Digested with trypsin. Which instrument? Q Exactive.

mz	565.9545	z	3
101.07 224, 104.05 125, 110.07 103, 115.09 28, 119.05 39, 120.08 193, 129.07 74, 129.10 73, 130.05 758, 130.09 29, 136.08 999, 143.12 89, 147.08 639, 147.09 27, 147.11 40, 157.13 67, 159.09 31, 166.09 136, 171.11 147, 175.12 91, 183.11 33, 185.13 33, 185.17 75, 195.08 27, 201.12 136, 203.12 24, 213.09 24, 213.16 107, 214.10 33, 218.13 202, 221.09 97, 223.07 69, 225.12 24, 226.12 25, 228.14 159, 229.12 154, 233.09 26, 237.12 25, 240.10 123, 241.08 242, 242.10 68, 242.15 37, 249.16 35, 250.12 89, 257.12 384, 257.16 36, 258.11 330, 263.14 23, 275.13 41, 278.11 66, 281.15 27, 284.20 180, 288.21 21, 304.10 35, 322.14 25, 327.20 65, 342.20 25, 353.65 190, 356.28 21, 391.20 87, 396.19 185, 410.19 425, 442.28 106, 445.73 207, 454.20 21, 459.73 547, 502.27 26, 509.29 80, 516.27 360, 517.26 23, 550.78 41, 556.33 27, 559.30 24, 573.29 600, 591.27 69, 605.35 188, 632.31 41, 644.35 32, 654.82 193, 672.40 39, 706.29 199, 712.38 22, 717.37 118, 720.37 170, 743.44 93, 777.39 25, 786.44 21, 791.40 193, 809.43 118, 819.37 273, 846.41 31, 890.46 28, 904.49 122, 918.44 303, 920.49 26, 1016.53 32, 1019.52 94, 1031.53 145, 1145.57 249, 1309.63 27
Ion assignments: 147.08 -> y1 | 275.13 -> y2 | 454.20 -> b4 | 591.27 -> b5 | 706.29 -> b6 | 353.65 -> b6++ | 819.37 -> b7 | 410.19 -> b7++ | 918.44 -> b8 | 459.73 -> b8++ | 1031.53 -> b9 | 516.27 -> b9++ | 1145.57 -> b10 | 573.29 -> b10++ | 654.82 -> b11++ | 129.07 -> y1-H2O | 130.05 -> y1-NH3 | 257.12 -> y2-H2O | 258.11 -> y2-NH3 | 185.17 -> internal IV-CO | 213.16 -> internal IV | 228.14 -> internal LN | 242.15 -> internal LQ | 250.12 -> internal NY-CO | 278.11 -> internal NY | 327.20 -> internal VLN | 391.20 -> internal LNY | 101.07 -> immonium Q | 110.07 -> immonium H | 136.08 -> immonium Y
First choice: TTNHHDIVLNYLQQ (prob. 99%)
Chemical formula: C74H114N22O24; Precursor mass error: +2.4 ppm; Explained intensity: 61%; Backbone bonds with an ion: 10 of 13; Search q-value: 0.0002
Apparently also in the isolation window: IDLADYPAVR (2+), giving 175.12 -> y1 | 229.12 -> b2 | 342.20 -> b3 | 442.28 -> y4 | 720.37 -> y6 | 791.40 -> y7 | 904.49 -> y8 | 1019.52 -> y9